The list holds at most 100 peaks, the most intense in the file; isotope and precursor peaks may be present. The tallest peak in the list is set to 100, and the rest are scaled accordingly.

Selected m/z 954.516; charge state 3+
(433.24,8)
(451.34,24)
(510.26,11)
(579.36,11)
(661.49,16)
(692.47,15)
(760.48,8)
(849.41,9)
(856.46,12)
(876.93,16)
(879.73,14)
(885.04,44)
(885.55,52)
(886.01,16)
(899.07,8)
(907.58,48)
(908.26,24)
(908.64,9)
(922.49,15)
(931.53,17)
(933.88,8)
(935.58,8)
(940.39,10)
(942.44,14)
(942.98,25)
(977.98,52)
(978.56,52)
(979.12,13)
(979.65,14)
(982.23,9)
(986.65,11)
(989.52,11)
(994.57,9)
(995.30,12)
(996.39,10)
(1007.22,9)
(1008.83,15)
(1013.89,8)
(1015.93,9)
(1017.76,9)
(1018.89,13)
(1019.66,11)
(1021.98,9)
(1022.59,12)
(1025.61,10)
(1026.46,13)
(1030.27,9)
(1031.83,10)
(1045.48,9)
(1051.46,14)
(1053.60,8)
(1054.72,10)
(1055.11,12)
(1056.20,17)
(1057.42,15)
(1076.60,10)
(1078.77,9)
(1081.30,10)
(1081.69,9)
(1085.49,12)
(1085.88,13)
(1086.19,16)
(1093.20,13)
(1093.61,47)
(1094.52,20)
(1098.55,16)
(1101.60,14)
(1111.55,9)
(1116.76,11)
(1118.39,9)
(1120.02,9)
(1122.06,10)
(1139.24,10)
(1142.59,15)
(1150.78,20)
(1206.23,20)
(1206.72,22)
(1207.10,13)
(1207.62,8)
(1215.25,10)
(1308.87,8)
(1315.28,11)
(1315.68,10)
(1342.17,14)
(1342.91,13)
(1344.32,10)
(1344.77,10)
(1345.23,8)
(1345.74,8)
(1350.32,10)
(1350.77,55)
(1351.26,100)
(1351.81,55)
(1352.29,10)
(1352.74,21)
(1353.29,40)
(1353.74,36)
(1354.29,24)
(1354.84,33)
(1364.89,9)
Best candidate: (+304.21)-QVEGMEDWK(+304.21)QDSQLQK(+304.21) - very high
Modified residues: a TMTpro tag on the N-terminus, a TMTpro tag on K9 and a TMTpro tag on K16
Chemical formula: C106[13C]21H204N26[15N]6O39S
Calculated monoisotopic mass: 2860.5211 Da
Bond coverage: 11 of 15
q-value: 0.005
Residues the ladder does not order: V2-E3, G4-M5, W8-K9, S12-Q13
Fragment ions:
977.98  b11^2
978.56  b6
907.58  y5
1093.61  b7
885.04  y9^2
451.34  y1
1206.23  b15^2 or y15-H2O^2
1150.78  y7
1094.52  b7 M+1
661.49  b3
692.47  y3
1085.88  b13^2
1022.59  y6
856.46  b9^2
579.36  y2
1215.25  y15^2
849.41  b5
1007.22  y11^2
433.24  b1

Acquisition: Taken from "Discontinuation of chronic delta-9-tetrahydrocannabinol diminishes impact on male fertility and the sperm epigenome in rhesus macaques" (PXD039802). Sample origin: Macaca mulatta. Recorded for this sample: run type: fraction series; material: seminal fluid; mixed conditions: pre-THC, moderate THC, heavy THC and post-discontinuation samples plus pooled reference. Cleavage enzyme: trypsin. Data were collected on Orbitrap Fusion. Fragments were measured at unit resolution, so match them within 0.5 m/z.